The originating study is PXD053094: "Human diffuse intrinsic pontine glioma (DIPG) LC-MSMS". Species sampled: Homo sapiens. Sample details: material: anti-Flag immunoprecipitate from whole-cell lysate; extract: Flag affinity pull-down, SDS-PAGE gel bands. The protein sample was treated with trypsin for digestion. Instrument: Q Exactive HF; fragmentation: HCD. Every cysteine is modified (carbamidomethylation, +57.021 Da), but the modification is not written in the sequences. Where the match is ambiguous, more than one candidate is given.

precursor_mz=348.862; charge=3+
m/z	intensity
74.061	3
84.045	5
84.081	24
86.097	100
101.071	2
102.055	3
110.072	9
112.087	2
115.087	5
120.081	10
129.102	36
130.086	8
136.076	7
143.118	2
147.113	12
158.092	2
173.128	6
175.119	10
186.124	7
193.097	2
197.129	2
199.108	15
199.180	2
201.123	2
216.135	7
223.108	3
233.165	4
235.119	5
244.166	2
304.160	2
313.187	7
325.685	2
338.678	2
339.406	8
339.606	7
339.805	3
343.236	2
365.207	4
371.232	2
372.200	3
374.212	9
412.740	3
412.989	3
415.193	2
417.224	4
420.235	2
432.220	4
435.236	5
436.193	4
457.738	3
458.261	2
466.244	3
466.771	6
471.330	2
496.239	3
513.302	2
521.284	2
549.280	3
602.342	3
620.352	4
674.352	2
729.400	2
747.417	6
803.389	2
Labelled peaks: 175.119 [y1]; 304.160 [y2]; 432.220 [y3]; 674.352 [y5]; 803.389 [y6]; 466.244 [y7++]; 371.232 [b3]; 158.092 [y1-NH3]; 415.193 [y3-NH3]; 457.738 [y7-NH3++]; 343.236 [a3]; 84.045 [imm(E-H2O)]; 84.081 [imm(K-NH3)]; 86.097 [imm(L/I)]; 101.071 [imm(Q)]; 102.055 [imm(E)]; 112.087 [imm(R-NH3)]
Possible identities:
#1 IKELEQER, probability 0.98
Elemental formula: C44H77N13O16
Monoisotopic mass: 1043.5611 Da
Bond coverage: 6 of 7
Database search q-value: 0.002
Species: Homo sapiens
Measured neutral mass: 1043.564 Da